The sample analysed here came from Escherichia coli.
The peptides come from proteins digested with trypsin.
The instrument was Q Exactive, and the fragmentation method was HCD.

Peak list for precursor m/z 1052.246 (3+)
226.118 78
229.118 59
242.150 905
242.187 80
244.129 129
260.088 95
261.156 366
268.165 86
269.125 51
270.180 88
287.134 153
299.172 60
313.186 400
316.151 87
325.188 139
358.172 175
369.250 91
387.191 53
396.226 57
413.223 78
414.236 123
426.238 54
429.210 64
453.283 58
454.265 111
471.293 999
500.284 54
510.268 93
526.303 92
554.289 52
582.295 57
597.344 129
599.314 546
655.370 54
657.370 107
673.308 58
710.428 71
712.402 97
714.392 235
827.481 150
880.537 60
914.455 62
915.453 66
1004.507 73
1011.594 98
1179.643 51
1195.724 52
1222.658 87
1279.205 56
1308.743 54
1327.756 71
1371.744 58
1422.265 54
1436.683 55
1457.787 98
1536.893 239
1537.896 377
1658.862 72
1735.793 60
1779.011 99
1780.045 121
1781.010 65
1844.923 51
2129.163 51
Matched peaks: y_2+ +NK = 261.156; y_4+ +PI = 471.293; y_5+ +W = 657.370; y_6+ +G = 714.392; y_7+ +L = 827.481; y_9+ +AI = 1011.594; y_11+ +AI = 1195.724; y_14+ +PIM = 1536.893; y_17+ +GGK = 1779.011; b_2+ +[+57.0215]-IA = 242.150; b_3+ +A = 313.186; b_4+ +T = 414.236; b_6+ +NA = 599.314; b_7+ +I = 712.402; b_9+ +SD = 914.455; y_2-NH3+ = 244.129; y_4-H2O+ = 453.283; y_4-NH3+ = 454.265; y_12-NH3++ = 655.370; b_4-H2O+ = 396.226; b_5-H2O+ = 510.268; b_6-NH3+ = 582.295; int(DI) = 229.118; int(ATN-H2O) = 269.125; int(ATN) = 287.134; int(NAI) = 299.172; int(ISD) = 316.151; int(PIN) = 325.188; int(AATN) = 358.172; int(AIAI) = 369.250; int(PIMA) = 413.223; int(PIMAI) = 526.303; int(PIMAIA) = 597.344; b_9+ 13C = 915.453; y_14+ 13C = 1537.896
Candidates, best first:
1. [+57.0215]-IAATNAISDIFAMGGKPIMAIAILGWPINK (0.75)
2. another sequence or form (0.25)